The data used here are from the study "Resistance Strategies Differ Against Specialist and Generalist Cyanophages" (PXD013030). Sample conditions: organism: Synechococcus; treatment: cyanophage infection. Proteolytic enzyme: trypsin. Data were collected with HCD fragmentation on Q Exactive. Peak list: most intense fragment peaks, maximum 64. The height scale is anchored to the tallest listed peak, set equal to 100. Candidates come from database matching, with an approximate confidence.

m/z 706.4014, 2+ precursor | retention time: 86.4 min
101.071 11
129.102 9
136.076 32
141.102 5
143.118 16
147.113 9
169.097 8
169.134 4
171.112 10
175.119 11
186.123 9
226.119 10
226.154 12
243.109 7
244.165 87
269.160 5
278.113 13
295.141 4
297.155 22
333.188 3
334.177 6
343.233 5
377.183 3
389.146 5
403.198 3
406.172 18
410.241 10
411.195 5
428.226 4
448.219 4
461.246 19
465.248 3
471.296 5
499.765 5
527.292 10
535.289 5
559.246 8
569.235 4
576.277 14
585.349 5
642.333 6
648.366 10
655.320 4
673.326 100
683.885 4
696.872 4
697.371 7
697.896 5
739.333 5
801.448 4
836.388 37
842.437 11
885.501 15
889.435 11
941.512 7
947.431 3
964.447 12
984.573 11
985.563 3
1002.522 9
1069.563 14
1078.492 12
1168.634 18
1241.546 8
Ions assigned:
244.165,y2
1168.634,b12
885.501,y9
1069.563,b11
226.154,y2-18
842.437,b8
101.071,imm. Q
984.573,y10
527.292,b5
147.113,y1
129.102,y1-18
941.512,b9
243.109,b3
471.296,y5
499.765,b10^2
697.896,precursor-17^2
411.195,b4-17
535.289,b11^2
585.349,y11^2
343.233,y3
428.226,b4
ID: GGQK[Carbamidomethyl]VDTVVGAVPK
ID confidence: probable
Not ruled out: none found
PTMs: carbamidomethylation on K4
Calculated monoisotopic mass: 1410.7831 Da
Bond coverage: 9 of 13
Observed mass: 1410.788 Da
Residues the ladder does not order: G1-Q3, D6-V8